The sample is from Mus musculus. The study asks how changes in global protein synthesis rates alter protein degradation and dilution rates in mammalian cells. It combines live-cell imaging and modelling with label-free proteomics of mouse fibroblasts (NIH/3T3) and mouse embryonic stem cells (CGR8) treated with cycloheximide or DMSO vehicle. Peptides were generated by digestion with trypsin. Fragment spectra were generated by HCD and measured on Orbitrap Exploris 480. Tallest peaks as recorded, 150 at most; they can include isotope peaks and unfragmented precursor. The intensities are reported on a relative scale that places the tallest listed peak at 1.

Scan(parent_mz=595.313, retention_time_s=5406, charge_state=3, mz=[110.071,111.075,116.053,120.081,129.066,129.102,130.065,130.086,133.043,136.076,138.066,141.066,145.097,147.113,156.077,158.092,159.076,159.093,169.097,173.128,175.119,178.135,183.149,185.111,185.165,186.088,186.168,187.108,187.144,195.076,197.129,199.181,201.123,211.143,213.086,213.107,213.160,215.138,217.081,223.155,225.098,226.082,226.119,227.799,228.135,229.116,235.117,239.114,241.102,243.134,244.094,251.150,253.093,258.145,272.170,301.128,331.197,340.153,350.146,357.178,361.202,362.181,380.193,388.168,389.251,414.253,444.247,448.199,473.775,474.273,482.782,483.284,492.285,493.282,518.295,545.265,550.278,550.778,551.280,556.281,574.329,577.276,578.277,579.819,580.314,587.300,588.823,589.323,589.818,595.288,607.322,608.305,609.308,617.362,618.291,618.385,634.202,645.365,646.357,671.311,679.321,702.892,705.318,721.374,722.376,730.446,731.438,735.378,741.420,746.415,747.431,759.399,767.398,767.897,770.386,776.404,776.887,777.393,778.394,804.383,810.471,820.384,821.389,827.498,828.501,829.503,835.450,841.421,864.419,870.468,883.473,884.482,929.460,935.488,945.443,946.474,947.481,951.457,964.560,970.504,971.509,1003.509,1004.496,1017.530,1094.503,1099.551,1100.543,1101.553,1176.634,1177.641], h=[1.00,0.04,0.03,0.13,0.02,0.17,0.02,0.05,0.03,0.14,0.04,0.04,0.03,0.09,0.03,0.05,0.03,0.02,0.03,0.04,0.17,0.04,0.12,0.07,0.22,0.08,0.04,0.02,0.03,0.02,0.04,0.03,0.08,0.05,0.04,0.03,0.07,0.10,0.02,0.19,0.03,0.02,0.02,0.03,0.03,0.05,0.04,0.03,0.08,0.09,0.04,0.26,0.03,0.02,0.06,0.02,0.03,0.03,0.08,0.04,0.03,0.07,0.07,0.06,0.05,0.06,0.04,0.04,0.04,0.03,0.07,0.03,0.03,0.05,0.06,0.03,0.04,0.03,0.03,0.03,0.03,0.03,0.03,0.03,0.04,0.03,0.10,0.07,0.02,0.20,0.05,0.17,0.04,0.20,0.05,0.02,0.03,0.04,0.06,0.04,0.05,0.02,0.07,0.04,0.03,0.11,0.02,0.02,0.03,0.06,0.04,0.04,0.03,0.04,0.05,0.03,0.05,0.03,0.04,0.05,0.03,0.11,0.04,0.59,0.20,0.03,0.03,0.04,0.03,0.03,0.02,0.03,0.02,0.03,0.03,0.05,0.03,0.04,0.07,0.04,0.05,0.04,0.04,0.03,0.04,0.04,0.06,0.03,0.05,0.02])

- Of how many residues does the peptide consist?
  Peptide length = 15 residues.

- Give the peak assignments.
  y1 +R 175.119, y3 +TL 389.251, y4 +E 518.295, y5 +V 617.362, y6 +I 730.446, y7 +P 827.498, y7++ 414.253, y8 +H 964.560, y8++ 482.782, y10 +PD 1176.634, y10++ 588.823, y13++ +EIN(+0.98) 767.398, b2 +HL 251.150, b3 +E 380.193, b4 +I 493.282, b5 +N(+0.98) 608.305, b7 +PD 820.384, y1-NH3 158.092, y7-NH3 810.471, y8-H2O++ 473.775, y10-H2O++ 579.819, y10-NH3++ 580.314, b3-H2O 362.181, a2 223.155, int(PI-CO) 183.149, int(IV-CO) 185.165, int(TL-CO) 187.144, int(TL-H2O) 197.129, int(IN(+0.98)-CO) 201.123, int(PI) 211.143, int(N(+0.98)P) 213.086, int(IV) 213.160, int(TL) 215.138, int(DH-CO) 225.098, int(IN(+0.98)) 229.116, int(HP) 235.117, int(LE) 243.134, int(DH) 253.093, int(PDH) 350.146, imm. H 110.071, imm. H isotope 111.075, int(IV-CO) isotope 186.168, y8-H2O++ isotope 474.273, y8++ isotope 483.284, y10++ isotope 589.323, b5 isotope 609.308, y13++ isotope 767.897, b7 isotope 821.389, y7 isotope 828.501, y7 2nd isotope 829.503, y10 isotope 1177.641

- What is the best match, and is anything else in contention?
  HLEIN(+0.98)PDHPIVETLR (confidence 99%)

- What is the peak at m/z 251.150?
  m/z 251.150 corresponds to b2, i.e. the first 2 residues (HL), charge 1+.